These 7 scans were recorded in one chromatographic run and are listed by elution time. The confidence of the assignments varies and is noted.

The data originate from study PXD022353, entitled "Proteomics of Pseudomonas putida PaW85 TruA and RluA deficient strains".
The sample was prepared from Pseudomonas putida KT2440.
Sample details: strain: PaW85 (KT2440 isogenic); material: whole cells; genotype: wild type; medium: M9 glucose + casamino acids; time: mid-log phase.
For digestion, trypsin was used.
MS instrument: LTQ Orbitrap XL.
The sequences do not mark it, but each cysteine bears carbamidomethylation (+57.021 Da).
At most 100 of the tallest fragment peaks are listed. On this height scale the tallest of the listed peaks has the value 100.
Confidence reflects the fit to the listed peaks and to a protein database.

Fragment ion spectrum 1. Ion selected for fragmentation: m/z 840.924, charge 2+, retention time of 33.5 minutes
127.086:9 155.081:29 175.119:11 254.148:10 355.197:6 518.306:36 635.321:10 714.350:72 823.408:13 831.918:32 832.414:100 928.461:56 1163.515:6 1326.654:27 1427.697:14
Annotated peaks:
127.086,a2
155.081,b2
175.119,y1
254.148,b3
355.197,b4
518.306,y4
635.321,y11++
714.350,y13++
823.408,b9-NH3
831.918,precursor-H2O++
832.414,precursor-NH3++
928.461,y8
1326.654,y12
1427.697,y13
Rank 1: GPVTGNNISHAN(+0.98)NKTR
Match confidence: 80%
Other candidates: GPVTGNNISHANN(+0.98)KTR (confidence 5%)
Localization is not certain.
Taxon: Pseudomonas putida | Measured neutral mass: 1679.833 Da

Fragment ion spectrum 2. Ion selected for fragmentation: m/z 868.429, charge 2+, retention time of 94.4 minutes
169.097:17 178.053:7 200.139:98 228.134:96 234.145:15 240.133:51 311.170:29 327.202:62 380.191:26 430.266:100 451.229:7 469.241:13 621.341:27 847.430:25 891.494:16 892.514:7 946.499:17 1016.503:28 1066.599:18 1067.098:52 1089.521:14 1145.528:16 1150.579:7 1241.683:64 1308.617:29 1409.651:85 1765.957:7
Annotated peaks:
200.139,a2
228.134,b2
234.145,y2
327.202,b3
430.266,y4
1016.503,y10
1145.528,y11
1308.617,y12
1409.651,y13
Rank 1: NLVTYQ(+0.98)TDANGQPVSK
Match confidence: 80%
Other candidates: NLVTYQTDAN(+0.98)GQPVSK (confidence 10%)
Localization is not certain.
Taxon: Pseudomonas putida | Measured neutral mass: 1734.843 Da

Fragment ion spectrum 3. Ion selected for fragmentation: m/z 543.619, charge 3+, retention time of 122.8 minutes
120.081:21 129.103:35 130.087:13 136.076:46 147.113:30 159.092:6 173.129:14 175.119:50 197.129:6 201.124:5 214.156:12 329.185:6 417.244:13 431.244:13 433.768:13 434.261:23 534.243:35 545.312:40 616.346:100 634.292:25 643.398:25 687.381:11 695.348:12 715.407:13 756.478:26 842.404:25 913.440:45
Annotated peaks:
175.119,y1
417.244,y3
545.312,y4
616.346,y5
695.348,b7-H2O
715.407,y6
842.404,b8
913.440,b9
Rank 1: EGDRVVGEAVAQIER via the M+1 peak
Match confidence: 90%
Share of listed intensity explained: 45% | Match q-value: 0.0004 | Taxon: Pseudomonas putida | Measured neutral mass: 1627.835 Da (M+1 peak)

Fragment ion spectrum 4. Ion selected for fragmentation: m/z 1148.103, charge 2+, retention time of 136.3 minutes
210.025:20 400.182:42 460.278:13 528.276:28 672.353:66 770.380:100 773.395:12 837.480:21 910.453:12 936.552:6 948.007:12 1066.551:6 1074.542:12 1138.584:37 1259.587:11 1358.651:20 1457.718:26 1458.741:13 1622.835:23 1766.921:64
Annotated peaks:
400.182,b5
460.278,y4
528.276,b6
672.353,y6
770.380,y14-NH3++
773.395,y7
837.480,b9
910.453,y8
936.552,b10
948.007,y17++
1074.542,b21++
1138.584,precursor-H2O++
1259.587,y11
1358.651,y12
1457.718,y13
1622.835,b16
1766.921,y16
Rank 1: LGGGDKPLVVVDYAHTPDALEK via the M+1 peak
Match confidence: 90%
Share of listed intensity explained: 93% | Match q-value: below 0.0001 | Taxon: Pseudomonas putida | Measured neutral mass: 2294.191 Da (M+1 peak)

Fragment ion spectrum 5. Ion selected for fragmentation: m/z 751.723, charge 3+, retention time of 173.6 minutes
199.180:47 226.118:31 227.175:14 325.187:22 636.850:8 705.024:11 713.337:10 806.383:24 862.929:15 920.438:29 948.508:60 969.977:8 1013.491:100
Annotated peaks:
199.180,a2
227.175,b2
713.337,y13++
806.383,y15++
862.929,y16++
920.438,y17++
969.977,y18++
1013.491,y19++
Rank 1: LISVDLSVGGRLPAYCTSMGR via the M+1 peak
Match confidence: 90%
Share of listed intensity explained: 65% | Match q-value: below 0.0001 | Measured neutral mass: 2252.147 Da (M+1 peak)

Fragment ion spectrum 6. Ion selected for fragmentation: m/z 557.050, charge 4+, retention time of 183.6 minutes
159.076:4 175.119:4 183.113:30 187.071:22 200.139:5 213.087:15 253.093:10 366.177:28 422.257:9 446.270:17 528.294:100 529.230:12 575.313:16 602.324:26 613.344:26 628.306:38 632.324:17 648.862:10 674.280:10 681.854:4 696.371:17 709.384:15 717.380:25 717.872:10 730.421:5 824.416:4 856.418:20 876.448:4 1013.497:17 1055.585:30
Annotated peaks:
159.076,int DA-CO
175.119,y1
187.071,int DA
213.087,int PD
253.093,b2
366.177,b3
422.257,y7++
528.294,y9++
602.324,y5
613.344,y11++
628.306,b5
648.862,y12++
730.421,y6
856.418,b7
1055.585,y9
Rank 1: DHLYVLDAAGLPDLKLEGQR via the M+2 peak
Match confidence: 99%
Share of listed intensity explained: 63% | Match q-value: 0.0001 | Taxon: Pseudomonas putida | Measured neutral mass: 2224.171 Da (M+2 peak)

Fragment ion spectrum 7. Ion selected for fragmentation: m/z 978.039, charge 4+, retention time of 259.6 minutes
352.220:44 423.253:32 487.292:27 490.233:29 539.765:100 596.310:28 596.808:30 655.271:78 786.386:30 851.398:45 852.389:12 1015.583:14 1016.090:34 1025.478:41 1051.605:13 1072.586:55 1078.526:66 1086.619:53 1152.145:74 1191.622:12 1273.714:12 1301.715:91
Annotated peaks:
487.292,y4
490.233,b8++
539.765,b9++
596.310,b10++
596.808,b10++ iso1
655.271,b5
851.398,b7
1015.583,y19++
1016.090,y19++ iso1
1078.526,b9
1086.619,y21++
1152.145,y22++
1191.622,b10
1301.715,y25++
Rank 1: HEYPQPVQVLLGELMAATALLVGAMKFDGLLILQAR via the M+3 peak
Match confidence: 90%
Share of listed intensity explained: 74% | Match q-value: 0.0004 | Taxon: Pseudomonas putida | Measured neutral mass: 3908.127 Da (M+3 peak)